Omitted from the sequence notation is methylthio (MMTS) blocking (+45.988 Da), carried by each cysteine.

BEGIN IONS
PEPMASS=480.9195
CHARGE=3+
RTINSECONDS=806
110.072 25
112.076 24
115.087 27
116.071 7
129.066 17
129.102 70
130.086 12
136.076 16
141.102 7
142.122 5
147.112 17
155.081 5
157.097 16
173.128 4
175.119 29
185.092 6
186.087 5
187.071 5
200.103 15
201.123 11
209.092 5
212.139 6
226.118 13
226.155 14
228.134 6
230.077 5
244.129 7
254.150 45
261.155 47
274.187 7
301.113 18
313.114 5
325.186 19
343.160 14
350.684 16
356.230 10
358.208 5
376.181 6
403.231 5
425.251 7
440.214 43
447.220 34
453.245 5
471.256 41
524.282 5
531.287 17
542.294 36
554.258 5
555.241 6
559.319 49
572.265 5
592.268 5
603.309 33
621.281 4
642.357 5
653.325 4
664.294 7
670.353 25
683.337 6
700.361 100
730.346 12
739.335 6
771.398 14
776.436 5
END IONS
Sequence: KLNDAQAPK[Formyl]ADNK
How sure: fairly high, 90%
Modifications: formylation on K9
Elemental formula: C60H101N19O22
Monoisotopic mass: 1439.7369 Da
Error: -0.1 ppm
Protein's organism: Staphylococcus aureus
Measured neutral mass: 1439.737 Da
Order not fixed by the main ion series: K1-N3
Assigned peaks:
129.10,y1-H2O
130.09,y1-NH3
147.11,y1
244.13,y2-NH3
261.16,y2
301.11,int NDA
325.19,int APK[Formyl]
343.16,int LND
350.68,y6++
356.23,b3
376.18,y3
440.21,int PK[Formyl]AD
447.22,y4
453.25,b4-H2O
471.26,b4
524.28,b5-H2O
542.29,b5
554.26,int PK[Formyl]ADN
603.31,y5
642.36,a6
653.33,b6-NH3
670.35,b6
683.34,y6-NH3
700.36,y6
771.40,y7

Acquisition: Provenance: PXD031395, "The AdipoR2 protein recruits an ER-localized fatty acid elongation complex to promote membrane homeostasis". The study covers Caenorhabditis elegans and Homo sapiens. Sample details: strain: HEK293; material: cells; genotype: HA::AdipoR2 stable expression; extract: anti-HA immunoprecipitate; method: Q Exactive HF, HCD. Proteins were digested with trypsin. Fragmented by HCD.